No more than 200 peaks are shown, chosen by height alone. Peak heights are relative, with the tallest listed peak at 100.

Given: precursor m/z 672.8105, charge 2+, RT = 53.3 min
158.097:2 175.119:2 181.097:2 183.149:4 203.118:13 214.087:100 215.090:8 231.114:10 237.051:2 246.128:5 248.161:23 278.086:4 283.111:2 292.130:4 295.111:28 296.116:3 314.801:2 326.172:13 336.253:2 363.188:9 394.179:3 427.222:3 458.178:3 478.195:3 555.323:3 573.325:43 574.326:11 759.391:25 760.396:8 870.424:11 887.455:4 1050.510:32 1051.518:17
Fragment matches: {"231.114": "b2-CH4SO+", "248.161": "y2+", "292.130": "internal YQ", "295.111": "b2+", "296.116": "b2+ iso1", "326.172": "internal PID", "363.188": "y3+", "394.179": "b3-CH4SO+", "427.222": "internal PIDT", "458.178": "b3+", "478.195": "internal YQGE", "573.325": "y5+", "574.326": "y5+ iso1", "759.391": "y7+", "760.396": "y7+ iso1", "870.424": "y8-NH3+", "887.455": "y8+", "1050.510": "y9+", "1051.518": "y9+ iso1"}
Peptide call: FM(+15.99)YQGEPIDTK
Probability correct: 99%
Competing matches: none close
Mods: oxidation on M2; Elemental formula: C60H89N13O20S; Calculated monoisotopic mass: 1343.6068 Da; Precursor error: -0.2 ppm; Share of listed intensity explained: 63%; Bond coverage: 6 of 10; Protein match: Uncharacterized protein (THAPSDRAFT_10661, B8CE63); Precursor neutral mass: 1343.606 Da; Residues whose order the peaks leave open: F1-M2, G5-E6, P7-I8, T10-K11

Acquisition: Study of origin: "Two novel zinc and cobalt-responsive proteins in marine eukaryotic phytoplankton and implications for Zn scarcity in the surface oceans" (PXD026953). Digestion was done with trypsin. Acquisition was done on Q Exactive.